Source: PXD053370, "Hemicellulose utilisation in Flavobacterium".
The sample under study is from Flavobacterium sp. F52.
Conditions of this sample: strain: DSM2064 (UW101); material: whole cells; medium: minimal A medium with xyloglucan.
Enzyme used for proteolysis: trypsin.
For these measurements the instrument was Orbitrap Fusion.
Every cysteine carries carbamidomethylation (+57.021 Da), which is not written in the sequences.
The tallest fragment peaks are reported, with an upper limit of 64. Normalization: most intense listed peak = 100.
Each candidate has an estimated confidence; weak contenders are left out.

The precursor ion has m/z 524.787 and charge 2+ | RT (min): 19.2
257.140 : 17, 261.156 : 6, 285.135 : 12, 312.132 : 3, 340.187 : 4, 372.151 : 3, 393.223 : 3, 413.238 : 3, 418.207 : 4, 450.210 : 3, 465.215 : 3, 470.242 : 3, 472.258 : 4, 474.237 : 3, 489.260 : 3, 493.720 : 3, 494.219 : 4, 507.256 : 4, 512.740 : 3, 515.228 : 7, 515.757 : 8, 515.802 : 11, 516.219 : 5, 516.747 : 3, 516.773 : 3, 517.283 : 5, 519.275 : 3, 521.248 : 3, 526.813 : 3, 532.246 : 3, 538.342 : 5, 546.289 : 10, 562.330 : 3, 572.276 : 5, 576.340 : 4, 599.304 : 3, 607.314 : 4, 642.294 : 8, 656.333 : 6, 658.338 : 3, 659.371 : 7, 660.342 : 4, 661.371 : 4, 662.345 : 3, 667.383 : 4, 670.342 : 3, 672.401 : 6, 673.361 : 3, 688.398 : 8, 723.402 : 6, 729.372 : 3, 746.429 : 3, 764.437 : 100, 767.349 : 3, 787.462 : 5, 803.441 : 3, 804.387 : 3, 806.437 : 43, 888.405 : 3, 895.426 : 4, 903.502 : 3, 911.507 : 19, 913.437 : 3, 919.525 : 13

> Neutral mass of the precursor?
Mass (neutral) 1047.559 Da, computed as (m/z − 1.00728) × 2.

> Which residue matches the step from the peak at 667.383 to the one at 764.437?
The difference is 97.054, which corresponds to proline (P), residue mass 97.053.

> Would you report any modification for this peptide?
No, there is none to report.

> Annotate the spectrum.
538.34 (y4), 667.38 (y5 +E), 764.44 (y6 +P), 911.51 (y7 +F), 285.14 (b2 +HF), 746.43 (y6-H2O), 257.14 (a2), 340.19 (internal-PEI)

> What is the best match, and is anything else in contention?
HFPEIIHR [0.95]
Likely co-fragmented peptide: KIFLGEVNK (2+, m/z 524.31): 261.16 (y2), 489.26 (y4), 546.29 (y5), 659.37 (y6), 688.40 (b6), 787.46 (b7), 806.44 (y7), 919.53 (y8)